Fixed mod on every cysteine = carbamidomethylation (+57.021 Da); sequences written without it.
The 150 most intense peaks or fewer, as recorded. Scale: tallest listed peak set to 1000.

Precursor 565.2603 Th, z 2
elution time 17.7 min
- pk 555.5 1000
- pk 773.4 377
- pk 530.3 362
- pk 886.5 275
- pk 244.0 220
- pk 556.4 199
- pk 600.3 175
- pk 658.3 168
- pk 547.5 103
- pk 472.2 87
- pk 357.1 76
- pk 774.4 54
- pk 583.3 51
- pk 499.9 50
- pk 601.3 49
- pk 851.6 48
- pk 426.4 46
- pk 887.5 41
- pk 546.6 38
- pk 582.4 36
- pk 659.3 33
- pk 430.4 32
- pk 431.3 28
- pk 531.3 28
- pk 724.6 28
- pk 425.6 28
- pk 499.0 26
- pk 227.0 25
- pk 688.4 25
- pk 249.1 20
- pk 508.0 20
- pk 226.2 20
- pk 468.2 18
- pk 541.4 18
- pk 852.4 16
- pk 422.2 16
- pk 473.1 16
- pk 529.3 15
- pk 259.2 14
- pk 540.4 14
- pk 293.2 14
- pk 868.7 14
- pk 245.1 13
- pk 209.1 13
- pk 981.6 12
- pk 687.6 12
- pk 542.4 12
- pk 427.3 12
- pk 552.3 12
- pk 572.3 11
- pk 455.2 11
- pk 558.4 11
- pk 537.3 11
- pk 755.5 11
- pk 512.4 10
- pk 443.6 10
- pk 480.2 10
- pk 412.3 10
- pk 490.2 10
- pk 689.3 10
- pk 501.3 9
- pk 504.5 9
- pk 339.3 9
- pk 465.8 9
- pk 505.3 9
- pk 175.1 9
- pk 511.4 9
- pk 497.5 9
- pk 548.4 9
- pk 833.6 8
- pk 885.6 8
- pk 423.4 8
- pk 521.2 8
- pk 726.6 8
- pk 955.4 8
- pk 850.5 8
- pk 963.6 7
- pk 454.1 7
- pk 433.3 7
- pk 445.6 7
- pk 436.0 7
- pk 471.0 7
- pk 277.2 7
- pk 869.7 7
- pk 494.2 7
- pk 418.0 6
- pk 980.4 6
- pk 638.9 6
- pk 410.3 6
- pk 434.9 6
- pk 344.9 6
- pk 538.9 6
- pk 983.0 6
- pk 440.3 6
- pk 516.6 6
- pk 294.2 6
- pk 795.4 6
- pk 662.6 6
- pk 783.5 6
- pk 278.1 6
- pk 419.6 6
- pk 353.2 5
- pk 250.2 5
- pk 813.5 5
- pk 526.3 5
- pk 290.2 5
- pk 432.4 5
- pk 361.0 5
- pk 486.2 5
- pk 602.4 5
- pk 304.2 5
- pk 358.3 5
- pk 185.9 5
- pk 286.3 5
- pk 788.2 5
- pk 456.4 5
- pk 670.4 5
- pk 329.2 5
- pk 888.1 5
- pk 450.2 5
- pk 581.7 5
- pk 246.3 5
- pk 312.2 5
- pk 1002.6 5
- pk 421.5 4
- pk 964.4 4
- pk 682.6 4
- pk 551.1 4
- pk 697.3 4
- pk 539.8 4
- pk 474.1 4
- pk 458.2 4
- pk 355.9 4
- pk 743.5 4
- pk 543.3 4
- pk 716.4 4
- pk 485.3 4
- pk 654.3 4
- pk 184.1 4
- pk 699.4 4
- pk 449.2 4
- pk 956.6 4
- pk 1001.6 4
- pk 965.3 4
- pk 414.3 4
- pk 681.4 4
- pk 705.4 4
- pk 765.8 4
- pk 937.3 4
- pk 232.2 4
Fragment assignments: y(4) 530.3, y(6) +GA 658.3, y(7) +D 773.4, y(8) +I 886.5, b(2) +DQ 244.0, b(3) +I 357.1, b(4) +D 472.2, b(6) +GA 600.3, b(2)-NH3 227.0, b(3)+i 358.3, b(4)+i 473.1, y(4)+i 531.3, y(6)+i 659.3, y(7)+i 774.4, y(8)+i 887.5
Top hit: DQIDGAPEER
Certainty: confident
Modifications: none
Calculated monoisotopic mass: 1128.5047 Da
Mass error: +1.2 ppm
Intensity explained: 42%
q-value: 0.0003
Species: Bacillus subtilis
Order not fixed by the main ion series: D1-Q2, G5-A6, P7-R10

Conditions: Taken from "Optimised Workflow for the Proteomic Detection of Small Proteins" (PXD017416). Taxon: Bacillus subtilis subsp. subtilis str. 168. Experimental condition: strain: 168 trp+; material: cells (intracellular proteins); extract: Arg-C digest; method: LTQ Orbitrap Elite, CID. Fragmentation was done with CID. The fragment scans are low resolution (about ±0.5 m/z).